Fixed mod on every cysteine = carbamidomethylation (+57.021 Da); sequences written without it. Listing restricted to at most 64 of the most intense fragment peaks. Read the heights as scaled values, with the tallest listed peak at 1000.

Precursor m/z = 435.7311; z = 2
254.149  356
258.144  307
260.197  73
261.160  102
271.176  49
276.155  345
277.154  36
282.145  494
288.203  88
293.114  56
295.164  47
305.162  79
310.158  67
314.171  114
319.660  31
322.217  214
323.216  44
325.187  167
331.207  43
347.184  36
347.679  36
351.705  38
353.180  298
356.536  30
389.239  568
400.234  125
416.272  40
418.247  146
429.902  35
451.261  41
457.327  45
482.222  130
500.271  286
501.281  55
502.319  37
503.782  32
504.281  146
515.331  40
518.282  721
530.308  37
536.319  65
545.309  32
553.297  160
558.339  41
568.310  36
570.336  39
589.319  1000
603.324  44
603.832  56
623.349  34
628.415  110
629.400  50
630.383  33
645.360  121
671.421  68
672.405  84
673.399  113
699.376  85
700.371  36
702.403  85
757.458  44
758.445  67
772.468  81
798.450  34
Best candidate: [Gln->pyro-Glu]-QGLAELEK (secure, 99%)
PTMs: cyclisation to pyroglutamate on the N-terminus | Chemical formula: C38H63N9O14 | Precursor mass error: -2.1 ppm | Bonds covered: 5 of 7 | Measured neutral mass: 869.448 Da
Peaks accounted for:
- y2, 276.155
- y3, 389.239
- y4, 518.282
- y5, 589.319
- y5++, 295.164
- y6, 702.403
- y6++, 351.705
- b3, 282.145
- b4, 353.180
- b5, 482.222
- y2-H2O, 258.144
- y4-H2O, 500.271
- a3, 254.149
- a4, 325.187
- internal LAE, 314.171
Another precursor seems to contribute: VTLNLGVR, 2+, precursor 436.27. Ions: y3 331.207, y5 558.339, y6 671.421, y7 772.468

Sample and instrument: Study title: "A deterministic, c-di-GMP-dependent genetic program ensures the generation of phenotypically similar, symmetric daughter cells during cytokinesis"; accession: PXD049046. The sample comes from Myxococcus xanthus. Sample details: material: cells; treatment: biotin 100 µM and cephalexin 35 µg/ml; time: 4 h; medium: 1% CTT liquid medium; extract: streptavidin enrichment of biotinylated proteins, on-bead tryptic digest. Peptides were produced with trypsin as the protease. The measurements used Orbitrap Exploris 480 as the mass spectrometer and HCD for fragmentation.